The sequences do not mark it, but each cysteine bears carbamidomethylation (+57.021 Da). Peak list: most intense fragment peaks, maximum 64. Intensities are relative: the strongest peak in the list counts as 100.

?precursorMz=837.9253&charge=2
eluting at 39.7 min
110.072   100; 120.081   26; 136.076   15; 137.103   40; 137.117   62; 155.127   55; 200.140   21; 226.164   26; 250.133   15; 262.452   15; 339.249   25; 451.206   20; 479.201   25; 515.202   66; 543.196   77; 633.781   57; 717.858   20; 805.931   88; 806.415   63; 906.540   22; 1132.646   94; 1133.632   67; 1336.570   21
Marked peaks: y1 +K(+8) at 155.13 | y2 +A at 226.16 | y3 +L at 339.25 | y12 at 1132.65 | b5 at 543.20 | y1-18 at 137.12 | b5-64 at 479.20 | a5 at 515.20 | immonium H at 110.07
Call: SNM(ox)GHPEPASGLAALAK(+8) [highly likely, 90%]
Mass error: +4.4 ppm
Share of listed intensity explained: 52%
Bonds covered: 4 of 16
Neutral mass: 1673.836 Da

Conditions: The study looks for host proteins near annexin A3 (ANXA3) in hepatitis C virus-infected hepatoma cells, using BioID2 proximity labeling with SILAC quantification. ANXA3-BioID2 or BioID2-only cells, HCV-infected or uninfected, were biotin-labeled. The sample: organism: Homo sapiens; hepatitis C virus; strain: Huh7.5; material: cell lysate streptavidin pull-down; extract: biotinylated proteins, streptavidin enrichment, in-gel trypsin digest. Digestion protease: trypsin. The peptide ions were fragmented by HCD; the mass spectrometer was Q Exactive.